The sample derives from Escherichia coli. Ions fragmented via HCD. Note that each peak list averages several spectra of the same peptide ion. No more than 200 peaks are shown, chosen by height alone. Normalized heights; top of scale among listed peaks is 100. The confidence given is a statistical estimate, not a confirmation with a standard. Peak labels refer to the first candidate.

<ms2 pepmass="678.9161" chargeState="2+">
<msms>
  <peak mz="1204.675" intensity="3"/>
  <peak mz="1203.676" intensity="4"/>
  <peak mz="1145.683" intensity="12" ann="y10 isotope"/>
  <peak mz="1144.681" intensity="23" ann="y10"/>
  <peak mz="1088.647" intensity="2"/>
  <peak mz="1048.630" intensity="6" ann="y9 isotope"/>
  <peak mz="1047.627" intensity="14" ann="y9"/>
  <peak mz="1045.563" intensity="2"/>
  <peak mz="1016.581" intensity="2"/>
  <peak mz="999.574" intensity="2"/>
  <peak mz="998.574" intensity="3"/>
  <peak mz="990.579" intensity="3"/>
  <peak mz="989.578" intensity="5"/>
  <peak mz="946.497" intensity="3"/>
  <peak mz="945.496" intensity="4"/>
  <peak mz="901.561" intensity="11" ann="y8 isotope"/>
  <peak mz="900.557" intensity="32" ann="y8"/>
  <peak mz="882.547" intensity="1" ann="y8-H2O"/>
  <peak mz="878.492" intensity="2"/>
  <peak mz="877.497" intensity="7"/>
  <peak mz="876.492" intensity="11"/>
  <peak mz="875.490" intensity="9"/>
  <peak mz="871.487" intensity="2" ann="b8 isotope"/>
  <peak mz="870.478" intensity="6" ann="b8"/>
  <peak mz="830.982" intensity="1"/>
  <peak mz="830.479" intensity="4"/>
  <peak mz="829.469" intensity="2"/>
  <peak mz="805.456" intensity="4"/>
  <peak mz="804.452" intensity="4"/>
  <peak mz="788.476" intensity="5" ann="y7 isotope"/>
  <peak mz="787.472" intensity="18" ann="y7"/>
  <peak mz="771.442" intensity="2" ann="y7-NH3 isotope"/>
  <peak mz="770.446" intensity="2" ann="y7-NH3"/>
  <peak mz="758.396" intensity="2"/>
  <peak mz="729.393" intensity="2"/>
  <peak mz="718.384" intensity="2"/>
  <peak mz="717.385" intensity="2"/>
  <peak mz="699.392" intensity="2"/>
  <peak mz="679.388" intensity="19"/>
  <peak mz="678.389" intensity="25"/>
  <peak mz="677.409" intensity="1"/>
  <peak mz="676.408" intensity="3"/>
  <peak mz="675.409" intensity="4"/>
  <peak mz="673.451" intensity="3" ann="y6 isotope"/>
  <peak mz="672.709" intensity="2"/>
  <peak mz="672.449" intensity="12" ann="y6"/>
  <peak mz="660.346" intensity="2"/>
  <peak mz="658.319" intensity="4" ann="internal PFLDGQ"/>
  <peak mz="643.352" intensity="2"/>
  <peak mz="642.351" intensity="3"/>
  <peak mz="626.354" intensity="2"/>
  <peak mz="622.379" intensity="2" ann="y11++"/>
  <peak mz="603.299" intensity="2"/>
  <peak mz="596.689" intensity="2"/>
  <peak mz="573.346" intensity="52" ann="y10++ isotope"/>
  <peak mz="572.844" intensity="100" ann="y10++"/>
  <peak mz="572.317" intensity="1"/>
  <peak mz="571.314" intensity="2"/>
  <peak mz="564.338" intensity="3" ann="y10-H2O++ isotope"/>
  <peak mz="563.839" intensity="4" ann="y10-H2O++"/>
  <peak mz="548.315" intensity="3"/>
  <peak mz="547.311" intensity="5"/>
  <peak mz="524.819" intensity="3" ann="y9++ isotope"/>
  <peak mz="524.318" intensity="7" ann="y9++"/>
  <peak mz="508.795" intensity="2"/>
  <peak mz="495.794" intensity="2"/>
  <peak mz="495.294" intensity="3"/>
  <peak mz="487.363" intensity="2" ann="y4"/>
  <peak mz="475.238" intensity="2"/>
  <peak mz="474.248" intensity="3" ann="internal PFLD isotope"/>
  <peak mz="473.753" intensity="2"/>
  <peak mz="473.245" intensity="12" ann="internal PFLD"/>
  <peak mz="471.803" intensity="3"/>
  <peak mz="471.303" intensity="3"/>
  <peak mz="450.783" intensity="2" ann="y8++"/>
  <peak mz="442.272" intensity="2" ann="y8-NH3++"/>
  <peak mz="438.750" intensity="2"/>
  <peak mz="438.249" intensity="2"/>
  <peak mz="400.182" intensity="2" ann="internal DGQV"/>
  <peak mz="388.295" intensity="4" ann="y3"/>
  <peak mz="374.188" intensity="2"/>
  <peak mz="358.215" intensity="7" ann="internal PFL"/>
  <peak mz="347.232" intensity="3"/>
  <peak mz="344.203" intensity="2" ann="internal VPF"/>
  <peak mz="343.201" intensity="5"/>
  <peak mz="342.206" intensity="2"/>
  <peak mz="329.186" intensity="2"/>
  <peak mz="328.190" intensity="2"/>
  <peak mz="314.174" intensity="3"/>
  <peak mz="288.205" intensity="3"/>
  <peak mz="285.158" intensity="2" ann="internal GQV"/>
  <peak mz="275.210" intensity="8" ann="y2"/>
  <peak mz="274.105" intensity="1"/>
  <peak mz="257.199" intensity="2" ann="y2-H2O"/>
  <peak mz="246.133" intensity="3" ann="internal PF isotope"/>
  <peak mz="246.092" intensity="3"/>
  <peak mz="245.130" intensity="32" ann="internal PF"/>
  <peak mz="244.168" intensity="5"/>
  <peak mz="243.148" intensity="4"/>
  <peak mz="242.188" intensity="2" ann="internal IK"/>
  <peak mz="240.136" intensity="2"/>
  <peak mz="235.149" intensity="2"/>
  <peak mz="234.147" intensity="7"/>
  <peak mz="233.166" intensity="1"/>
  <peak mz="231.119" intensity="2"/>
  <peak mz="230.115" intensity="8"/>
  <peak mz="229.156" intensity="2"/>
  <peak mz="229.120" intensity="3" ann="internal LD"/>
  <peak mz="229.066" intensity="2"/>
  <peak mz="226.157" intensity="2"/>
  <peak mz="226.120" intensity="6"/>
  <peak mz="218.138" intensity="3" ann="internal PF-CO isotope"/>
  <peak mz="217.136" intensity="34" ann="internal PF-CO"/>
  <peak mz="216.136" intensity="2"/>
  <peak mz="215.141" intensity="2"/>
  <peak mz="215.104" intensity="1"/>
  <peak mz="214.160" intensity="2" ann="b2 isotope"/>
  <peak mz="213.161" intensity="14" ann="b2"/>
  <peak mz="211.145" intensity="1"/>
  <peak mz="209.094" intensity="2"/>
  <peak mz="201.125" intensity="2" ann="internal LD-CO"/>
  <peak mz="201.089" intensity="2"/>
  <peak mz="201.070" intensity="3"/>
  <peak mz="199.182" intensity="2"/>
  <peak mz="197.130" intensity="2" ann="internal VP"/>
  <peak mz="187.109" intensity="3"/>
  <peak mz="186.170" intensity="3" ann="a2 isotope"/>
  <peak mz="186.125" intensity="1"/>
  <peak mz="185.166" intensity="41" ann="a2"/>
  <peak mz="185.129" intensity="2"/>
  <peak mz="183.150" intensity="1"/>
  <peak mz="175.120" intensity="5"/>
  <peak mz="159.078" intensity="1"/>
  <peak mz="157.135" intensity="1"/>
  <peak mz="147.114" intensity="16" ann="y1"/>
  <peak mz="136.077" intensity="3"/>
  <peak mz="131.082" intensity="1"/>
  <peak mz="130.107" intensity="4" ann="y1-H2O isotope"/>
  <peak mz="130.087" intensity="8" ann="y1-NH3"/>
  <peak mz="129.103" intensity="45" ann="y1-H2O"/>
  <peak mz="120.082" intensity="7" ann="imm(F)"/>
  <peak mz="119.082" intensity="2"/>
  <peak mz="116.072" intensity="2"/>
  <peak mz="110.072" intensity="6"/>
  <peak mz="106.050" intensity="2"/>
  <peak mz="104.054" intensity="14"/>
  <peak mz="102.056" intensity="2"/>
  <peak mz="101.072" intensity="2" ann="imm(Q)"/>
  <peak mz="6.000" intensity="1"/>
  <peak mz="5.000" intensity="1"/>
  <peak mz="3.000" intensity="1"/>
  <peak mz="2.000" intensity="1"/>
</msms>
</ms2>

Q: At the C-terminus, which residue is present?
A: The residue is lysine (K).

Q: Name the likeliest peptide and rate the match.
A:
* LVPFLDGQVIKK - confident, 99%

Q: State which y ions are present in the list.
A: y1, y2, y3, y4, y6, y7, y8, y9, y10 and y11.